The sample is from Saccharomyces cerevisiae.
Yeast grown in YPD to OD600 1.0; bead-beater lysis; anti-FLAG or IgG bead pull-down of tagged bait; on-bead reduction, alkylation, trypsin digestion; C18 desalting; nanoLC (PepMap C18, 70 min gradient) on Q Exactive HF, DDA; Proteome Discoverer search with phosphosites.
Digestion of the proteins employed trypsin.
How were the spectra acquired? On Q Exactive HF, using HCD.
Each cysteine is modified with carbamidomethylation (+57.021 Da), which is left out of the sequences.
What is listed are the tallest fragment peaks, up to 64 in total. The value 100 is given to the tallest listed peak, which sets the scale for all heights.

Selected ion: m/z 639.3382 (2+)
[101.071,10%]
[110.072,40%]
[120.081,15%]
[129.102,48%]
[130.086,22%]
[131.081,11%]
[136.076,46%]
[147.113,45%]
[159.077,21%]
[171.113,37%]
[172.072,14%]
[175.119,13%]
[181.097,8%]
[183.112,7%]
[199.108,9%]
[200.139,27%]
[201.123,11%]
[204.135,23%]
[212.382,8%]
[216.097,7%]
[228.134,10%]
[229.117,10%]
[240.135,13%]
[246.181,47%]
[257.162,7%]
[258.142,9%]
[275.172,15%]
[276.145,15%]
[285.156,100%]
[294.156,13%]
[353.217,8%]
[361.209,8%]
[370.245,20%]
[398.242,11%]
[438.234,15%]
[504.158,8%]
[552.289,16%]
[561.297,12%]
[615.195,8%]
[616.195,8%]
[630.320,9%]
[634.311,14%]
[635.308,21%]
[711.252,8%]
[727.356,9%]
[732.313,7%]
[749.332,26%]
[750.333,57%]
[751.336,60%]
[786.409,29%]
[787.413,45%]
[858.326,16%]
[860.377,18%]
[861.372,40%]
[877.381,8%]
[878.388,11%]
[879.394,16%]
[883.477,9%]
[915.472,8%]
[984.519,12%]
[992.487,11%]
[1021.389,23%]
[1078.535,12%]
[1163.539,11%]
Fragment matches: y1 +K = 147.113; y2 +G = 204.135; y3 +A = 275.172; y4 +Y = 438.234; y8 = 883.477; y9 +T = 984.519; y10^2 +H = 561.297; b3 +GVH = 294.156; b7 = 727.356; y1-NH3 = 130.086; y3-H2O = 257.162; y3-NH3 = 258.142; y10-H2O^2 = 552.289; b3-H2O = 276.145; a2 = 129.102; precursor-H2O^2 = 630.320; immonium Q = 101.071; immonium H = 110.072; immonium F = 120.081; immonium Y = 136.076
Putative peptide: GVHTGQFIYAGK, probability 99%
PTMs: none; Error: +4.2 ppm; Backbone bonds with an ion: 8 of 11; From protein: Large ribosomal subunit protein uL2B (RPL2B, P0CX46); Residues the ladder does not order: G1-V2, G5-F7